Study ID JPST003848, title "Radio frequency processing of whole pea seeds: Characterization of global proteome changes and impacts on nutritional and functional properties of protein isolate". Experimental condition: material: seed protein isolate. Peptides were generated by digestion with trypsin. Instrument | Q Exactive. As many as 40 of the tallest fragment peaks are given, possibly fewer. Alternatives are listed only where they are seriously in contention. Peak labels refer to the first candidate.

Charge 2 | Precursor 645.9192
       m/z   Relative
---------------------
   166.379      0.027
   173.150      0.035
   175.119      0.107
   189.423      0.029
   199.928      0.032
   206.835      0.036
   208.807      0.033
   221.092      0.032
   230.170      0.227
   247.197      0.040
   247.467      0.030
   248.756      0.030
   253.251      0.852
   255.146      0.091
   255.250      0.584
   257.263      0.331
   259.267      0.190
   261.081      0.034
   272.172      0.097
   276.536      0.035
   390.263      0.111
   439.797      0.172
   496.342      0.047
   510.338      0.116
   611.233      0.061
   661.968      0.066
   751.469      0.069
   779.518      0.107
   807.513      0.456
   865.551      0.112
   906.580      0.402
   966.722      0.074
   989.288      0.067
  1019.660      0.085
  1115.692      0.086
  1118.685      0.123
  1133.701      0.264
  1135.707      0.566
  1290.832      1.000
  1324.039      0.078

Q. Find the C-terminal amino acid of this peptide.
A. R, that is, arginine.

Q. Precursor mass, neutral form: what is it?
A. 1289.824 Da [(m/z − 1.00728) × 2].

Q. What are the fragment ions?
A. 175.119 y1 | 272.172 y2 | 807.513 b3 | 906.580 b4 | 1019.660 b5 | 510.338 b5++ | 255.146 y2-NH3 | 779.518 a3 | 1290.832 precursor | 230.170 intact tag

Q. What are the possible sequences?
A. [TMT6plex]-K[TMT6plex]GYVLPR
P(correct): 90%
Also possible: none close

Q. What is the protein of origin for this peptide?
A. 60S ribosomal protein L4 (KIW84_024256, A0A9D4YIW7, Pisum sativum), residues 281 to 287; number of other genes with the same peptide: 2.